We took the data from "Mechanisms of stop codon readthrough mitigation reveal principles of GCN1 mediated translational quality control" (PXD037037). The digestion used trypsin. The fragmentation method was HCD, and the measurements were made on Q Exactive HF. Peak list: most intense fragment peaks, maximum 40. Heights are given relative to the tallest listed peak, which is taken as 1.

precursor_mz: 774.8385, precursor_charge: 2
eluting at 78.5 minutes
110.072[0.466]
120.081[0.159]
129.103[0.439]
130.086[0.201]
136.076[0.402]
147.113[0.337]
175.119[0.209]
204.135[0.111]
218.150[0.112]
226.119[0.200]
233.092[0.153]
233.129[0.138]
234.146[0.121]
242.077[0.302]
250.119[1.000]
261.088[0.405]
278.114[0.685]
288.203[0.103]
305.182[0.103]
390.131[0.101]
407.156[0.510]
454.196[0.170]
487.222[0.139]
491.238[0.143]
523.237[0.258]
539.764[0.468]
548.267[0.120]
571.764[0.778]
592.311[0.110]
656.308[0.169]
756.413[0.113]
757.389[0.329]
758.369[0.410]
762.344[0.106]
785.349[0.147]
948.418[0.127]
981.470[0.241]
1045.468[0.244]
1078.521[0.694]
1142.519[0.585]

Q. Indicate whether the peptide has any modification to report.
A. Yes, modified as follows: oxidation on M10.

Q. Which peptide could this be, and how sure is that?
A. NYEPPYEFQM[Oxidation]SK
Estimated probability: 99%

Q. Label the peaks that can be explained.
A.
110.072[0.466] ?
120.081[0.159] immonium F
129.103[0.439] y1-H2O+
130.086[0.201] y1-NH3+
136.076[0.402] immonium Y
147.113[0.337] y1+
175.119[0.209] ?
204.135[0.111] ?
218.150[0.112] ?
226.119[0.200] ?
233.092[0.153] ?
233.129[0.138] ?
234.146[0.121] y2+
242.077[0.302] ?
250.119[1.000] a2+
261.088[0.405] b2-NH3+
278.114[0.685] b2+
288.203[0.103] ?
305.182[0.103] ?
390.131[0.101] b3-NH3+
407.156[0.510] b3+
454.196[0.170] ?
487.222[0.139] int YEPP
491.238[0.143] y8-CH4SO++
523.237[0.258] y8++
539.764[0.468] y9-CH4SO++
548.267[0.120] ?
571.764[0.778] y9++
592.311[0.110] y5-CH4SO+
656.308[0.169] y5+
756.413[0.113] ?
757.389[0.329] ?
758.369[0.410] ?
762.344[0.106] int PPYEFQ
785.349[0.147] y6+
948.418[0.127] y7+
981.470[0.241] y8-CH4SO+
1045.468[0.244] y8+
1078.521[0.694] y9-CH4SO+
1142.519[0.585] y9+

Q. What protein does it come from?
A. NADH dehydrogenase [ubiquinone] 1 beta subcomplex subunit 10 (ndub-10, Q93831, Caenorhabditis elegans), residues 211 to 222.